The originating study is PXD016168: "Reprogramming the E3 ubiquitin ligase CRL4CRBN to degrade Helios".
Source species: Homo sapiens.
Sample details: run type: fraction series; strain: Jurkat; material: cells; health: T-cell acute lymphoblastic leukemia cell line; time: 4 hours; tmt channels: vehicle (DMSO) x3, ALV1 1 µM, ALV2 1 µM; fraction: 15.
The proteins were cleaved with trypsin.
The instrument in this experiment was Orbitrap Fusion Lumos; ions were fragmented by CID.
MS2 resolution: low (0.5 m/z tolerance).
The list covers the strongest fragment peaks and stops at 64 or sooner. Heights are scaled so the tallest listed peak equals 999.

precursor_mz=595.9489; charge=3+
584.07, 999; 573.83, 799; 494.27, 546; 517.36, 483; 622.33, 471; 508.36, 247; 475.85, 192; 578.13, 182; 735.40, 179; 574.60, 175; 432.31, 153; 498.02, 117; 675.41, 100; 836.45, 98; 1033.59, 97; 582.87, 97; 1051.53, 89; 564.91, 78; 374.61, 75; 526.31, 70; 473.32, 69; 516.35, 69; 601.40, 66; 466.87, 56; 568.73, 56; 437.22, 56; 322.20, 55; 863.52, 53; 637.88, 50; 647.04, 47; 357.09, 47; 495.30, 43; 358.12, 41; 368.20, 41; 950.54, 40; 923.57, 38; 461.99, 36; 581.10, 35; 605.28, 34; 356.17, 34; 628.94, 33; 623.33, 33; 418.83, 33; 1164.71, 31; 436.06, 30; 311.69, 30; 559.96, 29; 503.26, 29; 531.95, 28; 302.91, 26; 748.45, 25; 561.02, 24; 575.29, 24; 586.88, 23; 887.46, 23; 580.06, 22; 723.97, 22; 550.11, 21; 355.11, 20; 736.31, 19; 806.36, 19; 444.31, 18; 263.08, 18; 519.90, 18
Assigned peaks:
| m/z | ion |
|---|---|
| 322.20 | y(2) +M[Oxidation]R |
| 437.22 | y(3) +D |
| 494.27 | y(4) +G |
| 622.33 | y(5) +Q |
| 311.69 | y(5)++ |
| 735.40 | y(6) +L |
| 368.20 | y(6)++ |
| 836.45 | y(7) +T |
| 418.83 | y(7)++ |
| 923.57 | y(8) +S |
| 473.32 | b(3) +[TMT6plex]-GSV |
| 601.40 | b(4) +Q |
| 748.45 | b(5) +M[Oxidation] |
| 863.52 | b(6) +D |
| 432.31 | b(6)++ |
| 950.54 | b(7) +S |
| 475.85 | b(7)++ |
| 1051.53 | b(8) +T |
| 526.31 | b(8)++ |
| 1164.71 | b(9) +L |
| 582.87 | b(9)++ |
| 647.04 | b(10)++ +Q |
| 675.41 | b(11)++ +G |
| 605.28 | y(5)-NH3 |
| 1033.59 | b(8)-H2O |
| 517.36 | b(8)-H2O++ |
| 573.83 | b(9)-H2O++ |
| 637.88 | b(10)-H2O++ |
| 495.30 | y(4) isotope |
| 623.33 | y(5) isotope |
| 736.31 | y(6) isotope |
Assignment: [TMT6plex]-GSVQM[Oxidation]DSTLQGDM[Oxidation]R, probability 99%
Mods: a TMT 6/10/11-plex tag on the N-terminus, oxidation on M5 and oxidation on M13; Molecular formula: C67[13C]4H121N20[15N]O28S2; Calculated monoisotopic mass: 1784.8236 Da; Mass error: +0.7 ppm; Matched intensity: 61%; Species: Homo sapiens; Neutral mass: 1784.825 Da; Residues the ladder does not order: G1-V3, M13-R14